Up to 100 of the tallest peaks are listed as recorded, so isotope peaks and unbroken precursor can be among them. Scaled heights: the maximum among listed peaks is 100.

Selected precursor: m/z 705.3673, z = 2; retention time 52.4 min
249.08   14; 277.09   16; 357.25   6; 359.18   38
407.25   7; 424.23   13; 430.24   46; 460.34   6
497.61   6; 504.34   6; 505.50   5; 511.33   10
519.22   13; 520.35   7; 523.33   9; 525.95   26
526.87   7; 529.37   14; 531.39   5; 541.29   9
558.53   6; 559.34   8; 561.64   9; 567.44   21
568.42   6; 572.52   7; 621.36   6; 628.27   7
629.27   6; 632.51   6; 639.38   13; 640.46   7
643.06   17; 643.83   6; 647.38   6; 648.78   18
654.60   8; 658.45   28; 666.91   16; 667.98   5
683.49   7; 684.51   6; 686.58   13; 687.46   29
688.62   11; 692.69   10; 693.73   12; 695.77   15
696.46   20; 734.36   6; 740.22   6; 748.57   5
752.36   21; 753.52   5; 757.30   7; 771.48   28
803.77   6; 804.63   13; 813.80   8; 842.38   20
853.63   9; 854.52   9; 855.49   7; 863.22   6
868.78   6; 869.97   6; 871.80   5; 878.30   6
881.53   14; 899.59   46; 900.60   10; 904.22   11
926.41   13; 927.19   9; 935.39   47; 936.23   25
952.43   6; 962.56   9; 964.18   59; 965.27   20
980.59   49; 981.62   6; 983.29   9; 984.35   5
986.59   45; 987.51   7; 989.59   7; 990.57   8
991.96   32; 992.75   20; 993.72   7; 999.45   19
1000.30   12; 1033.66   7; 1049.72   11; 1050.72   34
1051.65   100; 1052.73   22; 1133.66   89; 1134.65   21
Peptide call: LYFSGAIEVAPDK
Certainty: 99%
Modified residues: none; Molecular formula: C66H100N14O20; Calculated mass: 1408.7238 Da; Precursor error: -2.7 ppm; Matched intensity: 45%; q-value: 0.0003; Observed mass: 1408.720 Da; Stretches of unproven order: L1-Y2, G5-A6, P11-K13
Matched peaks:
277.09: b2
359.18: y3
424.23: b3
430.24: y4
511.33: b4
529.37: y5
567.44: y11^2
621.36: b6-H2O
639.38: b6
658.45: y6
696.46: parent-H2O^2
734.36: b7-H2O
752.36: b7
771.48: y7
881.53: b8
899.59: y9
900.60: y9 M+1
962.56: b9-H2O
980.59: b9
981.62: b9 M+1
986.59: y10
987.51: y10 M+1
1033.66: b10-H2O
1051.65: b10
1052.73: b10 M+1
1133.66: y11
1134.65: y11 M+1

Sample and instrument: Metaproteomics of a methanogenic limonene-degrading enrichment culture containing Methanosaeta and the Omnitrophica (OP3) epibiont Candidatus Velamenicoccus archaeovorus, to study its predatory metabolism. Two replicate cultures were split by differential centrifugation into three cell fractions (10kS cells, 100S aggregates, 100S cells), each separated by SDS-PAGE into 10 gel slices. The sample: run type: fraction series; organism: Methanosaeta and Candidatus Velamenicoccus archaeovorus (enrichment culture); material: cells; medium: methanogenic medium with limonene as carbon source; fraction: gel slice 10. Peptides were produced with trypsin as the protease. The instrument was LTQ Orbitrap Velos, and the fragmentation method was CID. Fragments were measured at unit resolution, so match them within 0.5 m/z.